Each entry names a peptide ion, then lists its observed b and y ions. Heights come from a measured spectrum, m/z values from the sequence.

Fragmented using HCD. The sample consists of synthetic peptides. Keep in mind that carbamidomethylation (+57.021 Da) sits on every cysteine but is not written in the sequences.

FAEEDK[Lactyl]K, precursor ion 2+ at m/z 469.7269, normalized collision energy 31
147.11 / 26 (y1)
219.11 / 66 (b2)
347.23 / 57 (y2)
348.16 / 7 (b3)
360.67 / 1 (y5++)
396.19 / 3 (y6++)
462.26 / 20 (y3)
591.30 / 35 (y4)
592.22 / 1 (b5)
720.34 / 100 (y5)
791.38 / 63 (y6)

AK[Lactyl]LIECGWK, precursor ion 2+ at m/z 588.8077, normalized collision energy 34
147.11 / 43 (y1)
272.16 / 100 (b2)
333.19 / 23 (y2)
385.24 / 32 (b3)
390.21 / 20 (y3)
515.75 / 3 (b8++)

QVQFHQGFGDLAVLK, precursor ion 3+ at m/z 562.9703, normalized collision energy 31
147.11 / 100 (y1)
180.14 / 1 (y3++)
228.13 / 28 (b2)
260.20 / 89 (y2)
272.20 / 4 (y5++)
329.71 / 1 (y6++)
356.19 / 7 (b3)
359.27 / 32 (y3)
384.69 / 1 (b6++)
430.30 / 42 (y4)
431.76 / 4 (y8++)
460.27 / 2 (y9++)
524.30 / 2 (y10++)
543.39 / 39 (y5)
572.76 / 3 (b10++)
592.82 / 32 (y11++)
629.30 / 1 (b11++)
640.32 / 5 (b5)
658.41 / 14 (y6)
664.82 / 1 (b12++)
666.36 / 10 (y12++)
715.43 / 62 (y7)
730.39 / 14 (y13++)
768.38 / 2 (b6)
779.92 / 10 (y14++)
825.40 / 1 (b7)
862.50 / 16 (y8)
919.52 / 50 (y9)
1047.58 / 15 (y10)
1184.64 / 4 (y11)
1328.64 / 2 (b12)

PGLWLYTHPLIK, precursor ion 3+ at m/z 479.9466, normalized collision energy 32
147.11 / 100 (y1)
187.14 / 6 (y3++)
260.20 / 44 (y2)
268.17 / 45 (b3)
304.20 / 5 (y5++)
354.72 / 22 (y6++)
373.28 / 9 (y3)
436.26 / 8 (y7++)
454.24 / 33 (b4)
470.33 / 76 (y4)
484.75 / 25 (b8++)
492.80 / 12 (y8++)
533.28 / 8 (b9++)
567.33 / 45 (b5)
585.84 / 22 (y9++)
589.82 / 4 (b10++)
607.39 / 23 (y5)
670.89 / 13 (y11++)
708.44 / 33 (y6)
831.44 / 14 (b7)
871.50 / 90 (y7)
968.50 / 21 (b8)
984.59 / 50 (y8)
1170.67 / 12 (y9)

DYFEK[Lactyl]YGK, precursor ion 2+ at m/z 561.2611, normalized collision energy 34
147.11 / 15 (y1)
204.13 / 32 (y2)
279.10 / 29 (b2)
284.16 / 1 (y4++)
367.20 / 60 (y3)
422.22 / 8 (y6++)
426.17 / 4 (b3)
555.21 / 1 (b4)
567.31 / 56 (y4)
696.36 / 58 (y5)
843.42 / 100 (y6)
1006.49 / 1 (y7)

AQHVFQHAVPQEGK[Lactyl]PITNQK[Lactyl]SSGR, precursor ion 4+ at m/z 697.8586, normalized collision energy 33
175.12 / 17 (y1)
200.10 / 4 (b2)
232.14 / 5 (y2)
303.66 / 2 (y5++)
319.17 / 7 (y3)
337.16 / 10 (b3)
406.20 / 32 (y4)
424.71 / 11 (b7++)
424.71 / 11 (y7++)
436.23 / 8 (b4)
460.23 / 31 (b8++)
475.24 / 2 (y8++)
509.76 / 16 (b9++)
558.29 / 2 (b10++)
580.31 / 25 (y10++)
583.30 / 13 (b5)
606.32 / 29 (y5)
622.32 / 7 (b11++)
680.36 / 10 (y11++)
686.84 / 8 (b12++)
711.36 / 9 (b6)
715.35 / 6 (b13++)
734.38 / 17 (y6)
815.41 / 16 (b14++)
848.42 / 42 (b7)
848.42 / 42 (y7)
919.45 / 28 (b8)
949.47 / 74 (y8)
1018.52 / 100 (b9)
1062.55 / 10 (y9)
1159.61 / 60 (y10)
1429.70 / 4 (b13)
1629.81 / 3 (b14)